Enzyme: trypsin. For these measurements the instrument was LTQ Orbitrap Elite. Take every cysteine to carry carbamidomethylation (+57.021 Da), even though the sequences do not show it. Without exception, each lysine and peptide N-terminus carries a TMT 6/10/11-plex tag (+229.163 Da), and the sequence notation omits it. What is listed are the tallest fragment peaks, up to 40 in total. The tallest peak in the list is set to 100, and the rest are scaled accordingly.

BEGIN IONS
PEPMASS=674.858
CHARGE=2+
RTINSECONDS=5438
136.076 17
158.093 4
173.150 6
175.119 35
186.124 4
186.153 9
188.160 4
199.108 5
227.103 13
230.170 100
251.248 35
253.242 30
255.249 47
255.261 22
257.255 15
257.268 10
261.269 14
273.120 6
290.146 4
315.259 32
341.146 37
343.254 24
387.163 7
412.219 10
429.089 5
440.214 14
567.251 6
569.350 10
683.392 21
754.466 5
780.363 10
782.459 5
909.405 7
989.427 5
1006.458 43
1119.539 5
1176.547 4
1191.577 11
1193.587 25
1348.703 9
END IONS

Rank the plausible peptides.
LPENVYNDR - 0.99

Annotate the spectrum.
230.170 = intact tag; 1006.458 = y8; 341.146 = int(PEN); 175.119 = y1; 315.259 = a1; 343.254 = b1; 683.392 = b4; 136.076 = Y immonium; 440.214 = int(PENV); 780.363 = y6; 569.350 = b3; 1348.703 = precursor; 387.163 = y3-17; 909.405 = y7; 567.251 = y4; 273.120 = y2-17; 782.459 = b5; 989.427 = y8-17; 754.466 = a5; 158.093 = y1-17; 290.146 = y2

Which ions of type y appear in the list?
y1, y2, y4, y6, y7 and y8.

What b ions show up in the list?
b1, b3, b4 and b5.